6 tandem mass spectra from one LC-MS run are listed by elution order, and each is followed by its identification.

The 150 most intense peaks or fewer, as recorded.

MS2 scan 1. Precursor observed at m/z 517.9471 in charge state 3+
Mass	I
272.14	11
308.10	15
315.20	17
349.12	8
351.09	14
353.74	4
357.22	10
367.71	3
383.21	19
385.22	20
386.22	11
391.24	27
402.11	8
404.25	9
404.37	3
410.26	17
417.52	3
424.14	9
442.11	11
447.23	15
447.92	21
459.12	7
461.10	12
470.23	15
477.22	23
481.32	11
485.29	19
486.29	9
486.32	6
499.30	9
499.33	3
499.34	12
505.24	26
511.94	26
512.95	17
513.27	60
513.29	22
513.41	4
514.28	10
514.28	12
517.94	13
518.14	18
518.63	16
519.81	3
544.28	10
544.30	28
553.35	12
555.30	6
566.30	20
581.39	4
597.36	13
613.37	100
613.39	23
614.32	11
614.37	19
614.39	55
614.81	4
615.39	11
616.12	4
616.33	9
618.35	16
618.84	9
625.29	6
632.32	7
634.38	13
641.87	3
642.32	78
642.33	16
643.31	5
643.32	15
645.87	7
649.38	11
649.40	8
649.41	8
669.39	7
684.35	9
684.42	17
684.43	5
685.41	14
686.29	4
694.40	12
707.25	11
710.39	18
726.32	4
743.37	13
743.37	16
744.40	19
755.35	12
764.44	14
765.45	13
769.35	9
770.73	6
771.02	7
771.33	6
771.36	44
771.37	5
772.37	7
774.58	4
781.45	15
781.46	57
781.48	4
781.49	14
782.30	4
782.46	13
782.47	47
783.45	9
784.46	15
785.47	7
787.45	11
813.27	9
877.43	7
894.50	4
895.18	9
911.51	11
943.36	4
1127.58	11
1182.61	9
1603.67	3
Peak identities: 357.22 a3, 385.22 b3, 386.22 b3 iso1, 391.24 y7++, 470.23 b8++, 499.30 y4-NH3, 511.94 prec-H2O+++, 513.27 b4, 514.28 b4 iso1, 613.37 y5, 625.29 b5-NH3, 642.32 b5, 643.32 b5 iso1, 649.41 PAPVRK internal, 684.42 y6, 710.39 b12++, 743.37 a6, 764.44 y7-NH3, 771.36 b6, 781.46 y7
Candidate: RDLQEEPAPVRKN (0.99)

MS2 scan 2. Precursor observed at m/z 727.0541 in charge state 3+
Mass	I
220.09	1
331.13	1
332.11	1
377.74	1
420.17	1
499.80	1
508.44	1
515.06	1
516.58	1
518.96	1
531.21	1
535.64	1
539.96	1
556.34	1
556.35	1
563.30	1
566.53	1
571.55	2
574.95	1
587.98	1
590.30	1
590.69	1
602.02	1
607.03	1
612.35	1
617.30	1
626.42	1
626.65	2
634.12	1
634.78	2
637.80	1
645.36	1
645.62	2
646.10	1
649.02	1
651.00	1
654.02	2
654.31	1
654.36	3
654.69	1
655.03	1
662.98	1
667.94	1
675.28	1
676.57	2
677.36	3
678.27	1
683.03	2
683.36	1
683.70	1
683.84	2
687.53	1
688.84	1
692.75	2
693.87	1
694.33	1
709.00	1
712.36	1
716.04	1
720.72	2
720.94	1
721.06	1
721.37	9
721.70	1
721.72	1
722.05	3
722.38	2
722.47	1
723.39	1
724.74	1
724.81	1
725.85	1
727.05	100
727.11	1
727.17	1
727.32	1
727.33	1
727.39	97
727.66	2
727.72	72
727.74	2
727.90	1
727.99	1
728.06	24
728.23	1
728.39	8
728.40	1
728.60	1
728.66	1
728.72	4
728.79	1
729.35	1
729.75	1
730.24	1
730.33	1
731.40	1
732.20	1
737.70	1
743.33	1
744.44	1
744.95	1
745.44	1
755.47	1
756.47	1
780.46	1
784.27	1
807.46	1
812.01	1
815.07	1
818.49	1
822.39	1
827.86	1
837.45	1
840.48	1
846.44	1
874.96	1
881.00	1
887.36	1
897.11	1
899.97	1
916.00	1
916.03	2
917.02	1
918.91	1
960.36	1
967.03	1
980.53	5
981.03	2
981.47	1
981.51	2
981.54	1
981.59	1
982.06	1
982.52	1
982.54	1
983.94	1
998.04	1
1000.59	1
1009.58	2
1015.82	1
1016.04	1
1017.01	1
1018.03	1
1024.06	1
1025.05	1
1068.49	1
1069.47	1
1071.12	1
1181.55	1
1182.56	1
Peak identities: 220.09 y2, 331.13 y3-H2O, 332.11 y3-NH3, 377.74 b6++, 420.17 y4, 499.80 b8++, 531.21 y5-NH3, 556.34 b9++, 626.42 b5, 721.37 prec-NH3+++, 721.70 prec-NH3+++ iso1, 727.05 prec+++, 744.44 b12++, 744.95 b12++ iso1, 807.46 b14-H2O++, 916.00 b16++, 980.53 b17++, 981.03 b17++ iso1, 981.54 b17++ iso2, 1017.01 y18-H2O++, 1024.06 b18++, 1068.49 y10, 1181.55 y11, 1182.56 y11 iso1
Candidate: KVRKNQPFLGYRGSQAESN (0.90)

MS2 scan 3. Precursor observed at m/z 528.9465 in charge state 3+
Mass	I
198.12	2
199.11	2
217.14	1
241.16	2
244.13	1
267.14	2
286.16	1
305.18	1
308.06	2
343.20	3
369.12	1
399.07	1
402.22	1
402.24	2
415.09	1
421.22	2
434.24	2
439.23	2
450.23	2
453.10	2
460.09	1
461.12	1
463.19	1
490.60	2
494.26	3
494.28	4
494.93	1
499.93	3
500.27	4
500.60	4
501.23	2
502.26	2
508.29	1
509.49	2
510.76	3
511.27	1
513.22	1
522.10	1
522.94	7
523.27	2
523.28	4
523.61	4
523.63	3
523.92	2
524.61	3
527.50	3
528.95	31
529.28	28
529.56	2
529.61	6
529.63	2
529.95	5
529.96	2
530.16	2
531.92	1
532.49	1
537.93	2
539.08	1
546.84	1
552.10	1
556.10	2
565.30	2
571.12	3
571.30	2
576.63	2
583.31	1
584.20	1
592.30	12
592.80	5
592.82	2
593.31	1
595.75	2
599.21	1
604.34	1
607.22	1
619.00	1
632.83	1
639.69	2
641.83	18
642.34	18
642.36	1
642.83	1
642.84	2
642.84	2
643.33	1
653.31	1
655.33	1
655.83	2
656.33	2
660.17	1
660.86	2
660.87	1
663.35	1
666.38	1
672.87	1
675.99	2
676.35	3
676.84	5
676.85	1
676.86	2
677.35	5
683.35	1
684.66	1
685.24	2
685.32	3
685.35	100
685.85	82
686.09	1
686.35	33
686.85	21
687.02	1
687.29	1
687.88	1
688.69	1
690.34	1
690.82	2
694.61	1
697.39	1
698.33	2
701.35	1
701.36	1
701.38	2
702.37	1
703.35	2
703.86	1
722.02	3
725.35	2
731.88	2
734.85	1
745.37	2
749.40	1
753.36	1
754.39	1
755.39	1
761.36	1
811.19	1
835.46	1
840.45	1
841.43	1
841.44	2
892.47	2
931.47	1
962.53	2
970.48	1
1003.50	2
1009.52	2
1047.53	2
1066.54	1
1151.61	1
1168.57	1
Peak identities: 198.12 b2-H2O, 199.11 b2-NH3, 402.24 b4, 421.22 y3-H2O, 439.23 y3, 499.93 y11+++, 500.27 y11+++ iso1, 500.60 y11+++ iso2, 502.26 y7-NH3++, 510.76 y7++, 522.94 prec-H2O+++, 523.27 prec-NH3+++, 523.28 prec-H2O+++ iso1, 523.61 prec-H2O+++ iso2, 528.95 prec+++, 529.28 prec+++ iso1, 529.61 prec+++ iso2, 529.95 prec+++ iso3, 565.30 b5, 592.30 y8++, 592.80 y8++ iso1, 593.31 y8++ iso2, 632.83 y9-H2O++, 641.83 y9++, 642.34 y9++ iso1, 642.84 y9++ iso2, 643.33 y9++ iso3, 655.33 b10++, 655.83 b10++ iso1, 656.33 b10++ iso2, 676.35 y10-H2O++, 676.84 y10-NH3++, 676.85 y10-H2O++ iso1, 676.86 y10-H2O++ iso1, 677.35 y10-NH3++ iso1, 683.35 y5-H2O, 685.35 y10++, 685.85 y10++ iso1, 686.35 y10++ iso2, 686.85 y10++ iso3, 701.36 y5, 702.37 y5 iso1, 749.40 y11++, 840.45 y6-NH3, 1003.50 y7-NH3
Candidate: SKSVYYRVYYTR (0.99)

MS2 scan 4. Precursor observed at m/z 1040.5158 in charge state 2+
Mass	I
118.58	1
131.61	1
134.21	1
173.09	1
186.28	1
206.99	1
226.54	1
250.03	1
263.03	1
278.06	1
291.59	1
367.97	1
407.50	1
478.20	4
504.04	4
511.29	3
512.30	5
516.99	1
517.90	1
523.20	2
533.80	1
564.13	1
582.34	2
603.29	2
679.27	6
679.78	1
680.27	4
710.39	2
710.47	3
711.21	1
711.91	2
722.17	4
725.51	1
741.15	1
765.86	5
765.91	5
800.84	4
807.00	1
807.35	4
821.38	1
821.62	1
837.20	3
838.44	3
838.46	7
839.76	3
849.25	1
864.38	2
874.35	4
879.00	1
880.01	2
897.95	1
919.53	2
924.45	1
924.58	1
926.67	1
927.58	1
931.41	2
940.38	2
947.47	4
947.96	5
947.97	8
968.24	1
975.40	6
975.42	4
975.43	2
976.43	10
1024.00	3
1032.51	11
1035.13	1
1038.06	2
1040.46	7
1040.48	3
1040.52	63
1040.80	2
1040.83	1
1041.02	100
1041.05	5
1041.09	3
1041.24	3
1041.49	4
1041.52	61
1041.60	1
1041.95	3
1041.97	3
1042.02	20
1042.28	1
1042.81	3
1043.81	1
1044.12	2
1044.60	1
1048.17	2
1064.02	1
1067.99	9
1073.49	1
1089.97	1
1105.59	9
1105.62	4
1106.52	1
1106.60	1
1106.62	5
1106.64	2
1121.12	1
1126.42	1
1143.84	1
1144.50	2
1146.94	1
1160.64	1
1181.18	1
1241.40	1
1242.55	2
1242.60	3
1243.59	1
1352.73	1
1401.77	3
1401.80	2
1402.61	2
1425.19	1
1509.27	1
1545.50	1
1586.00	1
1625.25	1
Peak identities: 582.34 y6, 679.27 b7, 710.39 y7, 765.91 y15++, 838.46 y8, 947.47 b19++, 947.97 b19++ iso1, 975.42 b10, 1040.52 prec++, 1041.02 prec++ iso1, 1105.62 y11, 1106.62 y11 iso1, 1242.60 b13, 1243.59 b13 iso1, 1401.77 y14
Candidate: FSGGNSEPAQPAVQQAPARPA (0.90)

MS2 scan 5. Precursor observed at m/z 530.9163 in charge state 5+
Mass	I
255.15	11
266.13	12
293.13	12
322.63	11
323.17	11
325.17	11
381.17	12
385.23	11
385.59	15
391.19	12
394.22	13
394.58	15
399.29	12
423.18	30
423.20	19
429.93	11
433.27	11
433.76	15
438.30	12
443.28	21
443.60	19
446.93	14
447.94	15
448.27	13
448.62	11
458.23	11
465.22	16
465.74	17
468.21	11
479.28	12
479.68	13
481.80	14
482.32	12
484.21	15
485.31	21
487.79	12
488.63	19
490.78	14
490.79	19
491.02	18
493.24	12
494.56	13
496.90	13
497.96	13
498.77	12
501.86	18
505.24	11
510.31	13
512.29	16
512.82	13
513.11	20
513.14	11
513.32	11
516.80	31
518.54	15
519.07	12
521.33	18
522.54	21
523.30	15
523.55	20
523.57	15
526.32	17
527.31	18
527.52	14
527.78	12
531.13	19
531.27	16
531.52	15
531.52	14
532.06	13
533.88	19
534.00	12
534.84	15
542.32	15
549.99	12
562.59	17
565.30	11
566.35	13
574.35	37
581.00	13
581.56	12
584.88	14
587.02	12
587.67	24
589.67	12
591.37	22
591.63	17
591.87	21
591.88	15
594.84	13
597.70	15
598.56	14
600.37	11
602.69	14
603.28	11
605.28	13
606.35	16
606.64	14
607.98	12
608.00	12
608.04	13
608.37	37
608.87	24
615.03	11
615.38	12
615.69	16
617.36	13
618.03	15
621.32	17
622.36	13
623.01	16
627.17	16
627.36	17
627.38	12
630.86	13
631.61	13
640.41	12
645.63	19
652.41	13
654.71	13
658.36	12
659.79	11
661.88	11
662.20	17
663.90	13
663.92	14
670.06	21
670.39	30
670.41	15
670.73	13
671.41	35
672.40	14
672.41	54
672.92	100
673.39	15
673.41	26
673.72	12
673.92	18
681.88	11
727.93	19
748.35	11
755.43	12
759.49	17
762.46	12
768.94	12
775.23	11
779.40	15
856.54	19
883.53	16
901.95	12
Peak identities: 394.58 b10+++, 433.27 b7-H2O++, 433.76 b7-NH3++, 443.60 b11+++, 497.96 b12+++, 526.32 b9-NH3++, 527.31 prec-H2O^5, 527.52 prec-NH3^5, 534.84 b9++, 591.37 b10++, 591.87 b10++ iso1, 640.41 b5, 661.88 y11++, 759.49 y6, 856.54 y7, 883.53 b7
Candidate: LRKLEKDGKIFYTTTPVKKWKA (0.90)

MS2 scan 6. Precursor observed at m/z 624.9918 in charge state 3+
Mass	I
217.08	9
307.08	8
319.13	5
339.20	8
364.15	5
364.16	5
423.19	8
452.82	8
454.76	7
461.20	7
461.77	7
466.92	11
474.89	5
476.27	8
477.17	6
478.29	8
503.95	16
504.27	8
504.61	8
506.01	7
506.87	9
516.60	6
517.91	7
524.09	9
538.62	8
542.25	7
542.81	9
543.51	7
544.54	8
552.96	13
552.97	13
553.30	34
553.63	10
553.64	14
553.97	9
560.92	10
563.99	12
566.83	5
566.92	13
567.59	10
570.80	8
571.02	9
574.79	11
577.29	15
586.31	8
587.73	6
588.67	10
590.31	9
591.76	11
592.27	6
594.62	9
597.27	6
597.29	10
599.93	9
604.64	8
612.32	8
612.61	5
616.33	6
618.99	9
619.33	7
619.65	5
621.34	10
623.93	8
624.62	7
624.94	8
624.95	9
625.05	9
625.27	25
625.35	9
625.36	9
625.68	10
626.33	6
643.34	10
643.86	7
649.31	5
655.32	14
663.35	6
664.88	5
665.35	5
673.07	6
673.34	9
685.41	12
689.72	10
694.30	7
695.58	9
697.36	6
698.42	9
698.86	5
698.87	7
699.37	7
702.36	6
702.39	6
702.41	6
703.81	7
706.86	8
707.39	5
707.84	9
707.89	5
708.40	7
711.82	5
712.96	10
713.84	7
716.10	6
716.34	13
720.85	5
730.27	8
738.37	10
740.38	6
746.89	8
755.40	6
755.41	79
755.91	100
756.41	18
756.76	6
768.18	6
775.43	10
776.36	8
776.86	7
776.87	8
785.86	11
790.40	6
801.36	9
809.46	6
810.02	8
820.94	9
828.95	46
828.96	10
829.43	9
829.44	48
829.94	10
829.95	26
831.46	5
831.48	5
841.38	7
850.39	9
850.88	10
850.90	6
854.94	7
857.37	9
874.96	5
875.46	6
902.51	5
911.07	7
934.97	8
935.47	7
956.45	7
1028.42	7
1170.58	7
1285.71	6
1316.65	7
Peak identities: 217.08 b2, 364.15 b3, 461.20 b4, 552.97 y14+++, 586.31 y10++, 618.99 prec-H2O+++, 707.84 b12-NH3++, 746.89 y13-NH3++, 755.41 y13++, 755.91 y13++ iso1, 756.41 y13++ iso2, 828.95 y14++
Candidate: SEFPQISKFFGYTPPK (0.90)

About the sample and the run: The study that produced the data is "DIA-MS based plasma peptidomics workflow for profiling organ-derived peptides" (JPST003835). Sample: Mus musculus. Sample conditions: material: liver; extract: endogenous peptide extract. Peptides analyzed as is, no protease digest. What were the spectra measured on? timsTOF HT.